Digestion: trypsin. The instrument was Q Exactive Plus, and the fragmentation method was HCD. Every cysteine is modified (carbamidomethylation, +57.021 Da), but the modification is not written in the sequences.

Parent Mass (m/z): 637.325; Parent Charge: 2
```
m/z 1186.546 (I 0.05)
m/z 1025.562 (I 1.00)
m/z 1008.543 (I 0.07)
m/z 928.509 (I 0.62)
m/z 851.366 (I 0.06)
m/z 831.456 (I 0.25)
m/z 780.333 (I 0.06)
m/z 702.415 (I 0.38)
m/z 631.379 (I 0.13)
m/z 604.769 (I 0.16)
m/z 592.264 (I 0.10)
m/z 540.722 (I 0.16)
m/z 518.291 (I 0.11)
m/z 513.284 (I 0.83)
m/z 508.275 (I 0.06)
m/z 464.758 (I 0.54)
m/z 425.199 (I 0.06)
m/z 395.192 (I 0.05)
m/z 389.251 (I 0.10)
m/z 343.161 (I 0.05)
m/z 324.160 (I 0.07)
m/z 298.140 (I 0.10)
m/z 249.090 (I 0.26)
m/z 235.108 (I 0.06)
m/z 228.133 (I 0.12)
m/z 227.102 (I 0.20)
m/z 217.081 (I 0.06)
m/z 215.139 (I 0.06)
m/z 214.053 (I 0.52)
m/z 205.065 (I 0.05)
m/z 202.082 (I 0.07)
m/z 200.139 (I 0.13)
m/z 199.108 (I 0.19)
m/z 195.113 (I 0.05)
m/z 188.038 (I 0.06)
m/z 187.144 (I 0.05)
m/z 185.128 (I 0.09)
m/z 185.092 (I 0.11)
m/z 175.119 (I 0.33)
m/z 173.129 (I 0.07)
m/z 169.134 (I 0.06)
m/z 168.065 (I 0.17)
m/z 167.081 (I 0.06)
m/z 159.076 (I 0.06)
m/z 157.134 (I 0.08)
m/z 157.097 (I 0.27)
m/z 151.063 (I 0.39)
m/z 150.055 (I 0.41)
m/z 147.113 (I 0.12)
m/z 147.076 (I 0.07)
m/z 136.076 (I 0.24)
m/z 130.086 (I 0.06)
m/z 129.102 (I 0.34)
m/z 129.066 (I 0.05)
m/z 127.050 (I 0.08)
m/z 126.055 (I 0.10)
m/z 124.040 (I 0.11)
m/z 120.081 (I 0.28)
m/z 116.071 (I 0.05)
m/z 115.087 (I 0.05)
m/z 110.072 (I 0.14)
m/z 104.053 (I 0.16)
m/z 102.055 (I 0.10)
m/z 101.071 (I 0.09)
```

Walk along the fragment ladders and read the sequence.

Precursor neutral mass is 1272.635 Da (m/z 637.325, charge state 2+).

Stepping through the y ions from the C-terminus, beginning from water plus a proton (19.018):
y1 175.119: +156.101 = R
y3 389.251: +214.132 = a gap consistent with L/I + T
y4 518.291: +129.040 = E
y5 631.379: +113.088 = L/I
y6 702.415: +71.036 = A
y7 831.456: +129.041 = E
y8 928.509: +97.053 = P
y9 1025.562: +97.053 = P
What is left from the last y ion to MH+: 248.08 = a gap consistent with M(+15.99) + T

Putting the steps together: [248.08]PPEALE[214.132]R. This is not a full sequence. Mass does not tell L from I, so L stands for either.

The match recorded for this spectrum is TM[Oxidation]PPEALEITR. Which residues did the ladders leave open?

TM[Oxidation] weighs 248.083, for the gap of 248.08.
IT weighs 214.132, for the gap of 214.132.
The whole peptide comes to 1272.638 Da, against 1272.635 measured.

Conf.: high, 99%
What each peak is: imm. E (102.055), imm. M (104.053), internal AL-CO (157.134), y1 (175.119), b2-CH4SO (185.092), internal AL (185.128), internal IT-CO (187.144), internal PP (195.113), internal PE-CO (199.108), internal IT (215.139), internal PE (227.102), b2 (249.090), internal PEA (298.140), y3 (389.251), internal PPEA (395.192), y8++ (464.758), internal PPEAL (508.275), y9++ (513.284), y4 (518.291), y5 (631.379), y6 (702.415), y7 (831.456), y8 (928.509), y9-NH3 (1008.543), y9 (1025.562)